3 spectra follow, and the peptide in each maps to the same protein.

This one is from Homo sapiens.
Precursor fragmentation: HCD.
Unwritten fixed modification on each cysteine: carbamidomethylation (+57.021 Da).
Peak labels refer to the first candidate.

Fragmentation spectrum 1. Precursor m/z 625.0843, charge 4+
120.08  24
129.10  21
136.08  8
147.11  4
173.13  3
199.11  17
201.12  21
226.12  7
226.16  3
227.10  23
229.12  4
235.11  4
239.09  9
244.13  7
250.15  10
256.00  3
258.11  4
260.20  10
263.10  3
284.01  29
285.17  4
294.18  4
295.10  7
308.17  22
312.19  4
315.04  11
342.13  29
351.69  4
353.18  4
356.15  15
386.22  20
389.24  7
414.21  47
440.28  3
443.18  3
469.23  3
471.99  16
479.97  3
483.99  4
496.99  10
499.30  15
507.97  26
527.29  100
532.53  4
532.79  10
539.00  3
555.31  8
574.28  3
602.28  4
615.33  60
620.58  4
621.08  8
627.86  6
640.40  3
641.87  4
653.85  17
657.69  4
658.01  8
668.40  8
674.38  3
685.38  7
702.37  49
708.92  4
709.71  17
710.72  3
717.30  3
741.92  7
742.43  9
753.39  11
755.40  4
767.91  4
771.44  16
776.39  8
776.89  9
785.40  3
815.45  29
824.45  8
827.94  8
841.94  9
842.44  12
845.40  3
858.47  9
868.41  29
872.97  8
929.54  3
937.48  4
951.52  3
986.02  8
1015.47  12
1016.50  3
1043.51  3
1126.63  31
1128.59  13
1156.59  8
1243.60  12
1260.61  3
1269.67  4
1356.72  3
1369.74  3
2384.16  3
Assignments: 120.08: F immonium | 129.10: y1-H2O | 147.11: y1 | 173.13: internal LS-CO | 199.11: internal PT | 201.12: internal LS | 226.16: internal KP | 227.10: internal PE | 229.12: internal LD | 235.11: internal DF-CO | 244.13: internal DK | 258.11: internal QE | 260.20: y2 | 263.10: internal DF | 285.17: b2 | 294.18: internal PTL-H2O | 308.17: y5^2 | 312.19: internal PTL | 342.13: internal PED | 351.69: y6^2 | 356.15: internal PEE | 386.22: a3 | 389.24: y3 | 414.21: b3 | 440.28: internal KPTL | 443.18: internal SPEE | 469.23: internal EIPE | 499.30: a4 | 527.29: b4 | 555.31: y10-NH3^2 | 602.28: internal PEDFL | 615.33: y5 | 620.58: prec-H2O^4 | 627.86: y11^2 | 657.69: y17^3 | 685.38: y12^2 | 702.37: y6 | 741.92: y13^2 | 742.43: y13^2 iso1 | 753.39: b6 | 776.39: b13-H2O^2 | 776.89: b13-NH3^2 | 785.40: b13^2 | 815.45: y7 | 841.94: b14^2 | 842.44: b14^2 iso1 | 868.41: b7 | 872.97: y15^2 | 937.48: y16^2 | 986.02: y17^2 | 1015.47: b8 | 1126.63: y10 | 1243.60: b10 | 1369.74: y12
Ranked matches:
1. RQEIPEDFLDKPTLLSPEELK 99%

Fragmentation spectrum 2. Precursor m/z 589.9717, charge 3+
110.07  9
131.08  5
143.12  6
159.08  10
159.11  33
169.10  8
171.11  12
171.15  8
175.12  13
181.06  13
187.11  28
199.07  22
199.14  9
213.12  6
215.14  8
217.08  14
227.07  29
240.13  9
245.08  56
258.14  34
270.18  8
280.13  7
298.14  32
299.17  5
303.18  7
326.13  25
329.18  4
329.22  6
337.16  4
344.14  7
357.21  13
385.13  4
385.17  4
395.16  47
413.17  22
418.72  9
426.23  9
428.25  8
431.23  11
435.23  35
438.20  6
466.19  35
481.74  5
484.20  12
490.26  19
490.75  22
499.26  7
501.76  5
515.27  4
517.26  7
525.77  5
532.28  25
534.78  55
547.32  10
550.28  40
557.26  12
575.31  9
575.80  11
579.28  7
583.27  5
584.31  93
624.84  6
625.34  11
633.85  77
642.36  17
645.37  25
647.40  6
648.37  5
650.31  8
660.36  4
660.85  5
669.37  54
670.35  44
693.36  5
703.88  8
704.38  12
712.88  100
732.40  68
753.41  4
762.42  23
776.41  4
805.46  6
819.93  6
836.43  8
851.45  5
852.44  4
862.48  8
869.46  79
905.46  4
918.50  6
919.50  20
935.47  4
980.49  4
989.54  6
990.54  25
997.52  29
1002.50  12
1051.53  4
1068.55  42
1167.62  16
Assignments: 110.07: H immonium | 131.08: internal SA-CO | 143.12: internal AV-CO | 159.08: internal SA | 159.11: internal VS-CO | 169.10: internal VS-H2O | 171.11: internal AV | 171.15: internal VV-CO | 175.12: y1 | 187.11: internal VS | 199.14: internal VV | 215.14: internal LT | 217.08: a2 | 227.07: b2-H2O | 240.13: internal VSA-H2O | 245.08: b2 | 258.14: internal VSA | 270.18: internal AVV | 299.17: internal VAQ | 303.18: y2 | 326.13: b3-H2O | 337.16: internal AQH | 344.14: b3 | 357.21: internal VSAV | 413.17: b4-H2O | 426.23: y7-H2O^2 | 431.23: y3 | 435.23: y7^2 | 484.20: b5-H2O | 490.26: y8-H2O^2 | 490.75: y8-NH3^2 | 499.26: y8^2 | 525.77: y9-H2O^2 | 532.28: y4 | 534.78: y9^2 | 575.31: y10-H2O^2 | 575.80: y10-NH3^2 | 583.27: b6-H2O | 584.31: y10^2 | 624.84: y11-H2O^2 | 625.34: y11-NH3^2 | 633.85: y11^2 | 645.37: y5 | 660.36: y12-H2O^2 | 660.85: y12-NH3^2 | 669.37: y12^2 | 703.88: y13-H2O^2 | 704.38: y13-NH3^2 | 712.88: y13^2 | 732.40: y6 | 753.41: y14-H2O^2 | 762.42: y14^2 | 819.93: y15^2 | 851.45: y7-H2O | 852.44: y7-NH3 | 869.46: y7 | 980.49: y8-NH3 | 997.52: y8 | 1051.53: y9-NH3 | 1068.55: y9 | 1167.62: y10
Ranked matches:
1. EDVSAVVAQHSLTQQR 99%

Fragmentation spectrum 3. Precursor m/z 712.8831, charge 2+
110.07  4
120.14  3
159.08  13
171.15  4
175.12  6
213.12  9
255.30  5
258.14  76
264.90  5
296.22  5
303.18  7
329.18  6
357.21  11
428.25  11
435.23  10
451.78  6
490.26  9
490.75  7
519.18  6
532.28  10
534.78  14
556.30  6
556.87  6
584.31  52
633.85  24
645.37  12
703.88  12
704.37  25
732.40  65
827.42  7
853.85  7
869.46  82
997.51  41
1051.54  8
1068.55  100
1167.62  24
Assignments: 110.07: H immonium | 159.08: b2 | 175.12: y1 | 258.14: b3 | 303.18: y2 | 357.21: b4 | 428.25: b5 | 435.23: y7^2 | 490.26: y8-H2O^2 | 490.75: y8-NH3^2 | 532.28: y4 | 534.78: y9^2 | 556.30: b6 | 584.31: y10^2 | 633.85: y11^2 | 645.37: y5 | 703.88: prec-H2O^2 | 704.37: prec-NH3^2 | 732.40: y6 | 869.46: y7 | 997.51: y8 | 1068.55: y9 | 1167.62: y10
Ranked matches:
1. SAVVAQHSLTQQR 99%

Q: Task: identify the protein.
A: E3 ubiquitin-protein ligase RNF146 (RNF146, Q9NTX7).

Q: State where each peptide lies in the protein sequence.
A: RQEIPEDFLDKPTLLSPEELK (75-95), EDVSAVVAQHSLTQQR (297-312), SAVVAQHSLTQQR (300-312).

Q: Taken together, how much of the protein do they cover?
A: A total of 37 of 359 residues (10%).